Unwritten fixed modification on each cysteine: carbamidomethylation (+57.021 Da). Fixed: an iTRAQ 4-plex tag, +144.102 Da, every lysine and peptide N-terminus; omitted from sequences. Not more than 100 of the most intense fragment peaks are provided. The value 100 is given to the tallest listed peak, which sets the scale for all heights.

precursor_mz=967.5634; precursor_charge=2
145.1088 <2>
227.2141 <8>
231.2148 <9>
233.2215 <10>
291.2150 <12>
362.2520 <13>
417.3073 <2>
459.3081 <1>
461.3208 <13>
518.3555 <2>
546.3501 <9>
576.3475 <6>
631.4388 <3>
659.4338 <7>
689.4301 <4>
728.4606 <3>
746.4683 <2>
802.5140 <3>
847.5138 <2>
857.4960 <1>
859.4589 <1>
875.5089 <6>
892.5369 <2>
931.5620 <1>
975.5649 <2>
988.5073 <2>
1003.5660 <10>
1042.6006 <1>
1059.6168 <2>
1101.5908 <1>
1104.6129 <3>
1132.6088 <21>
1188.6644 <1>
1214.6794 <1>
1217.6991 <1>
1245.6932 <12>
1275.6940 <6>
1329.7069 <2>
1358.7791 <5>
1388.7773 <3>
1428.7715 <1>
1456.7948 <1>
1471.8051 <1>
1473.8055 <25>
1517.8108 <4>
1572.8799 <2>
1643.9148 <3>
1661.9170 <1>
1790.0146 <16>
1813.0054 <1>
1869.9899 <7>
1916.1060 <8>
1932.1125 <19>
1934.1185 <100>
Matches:
* KEISEQELLDVAK, high, 99%
Theoretical neutral mass: 1933.1097 Da
Mass error: +1.3 ppm
Explained intensity: 75%
Bonds covered: 12 of 12
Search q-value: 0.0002
Taxon: Neisseria gonorrhoeae
Explained peaks: y(1) 291.2150 | y(2) 362.2520 | y(3) 461.3208 | y(4) 576.3475 | y(5) 689.4301 | y(6) 802.5140 | y(7) 931.5620 | y(8) 1059.6168 | y(9) 1188.6644 | y(10) 1275.6940 | y(11) 1388.7773 | y(12) 1517.8108 | b(1) 417.3073 | b(2) 546.3501 | b(3) 659.4338 | b(4) 746.4683 | b(5) 875.5089 | b(6) 1003.5660 | b(7) 1132.6088 | b(8) 1245.6932 | b(9) 1358.7791 | b(10) 1473.8055 | b(11) 1572.8799 | b(12) 1643.9148 | y(8)-NH3 1042.6006 | b(4)-H2O 728.4606 | b(5)-H2O 857.4960 | a(2) 518.3555 | a(3) 631.4388 | a(5) 847.5138 | a(7) 1104.6129 | a(8) 1217.6991 | precursor 1934.1185 | whole tag 145.1088

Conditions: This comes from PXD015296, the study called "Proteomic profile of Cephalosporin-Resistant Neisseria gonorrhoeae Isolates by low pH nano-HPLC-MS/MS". The analysed material came from Neisseria gonorrhoeae. The proteins underwent trypsin digestion. Acquisition was done on Q Exactive.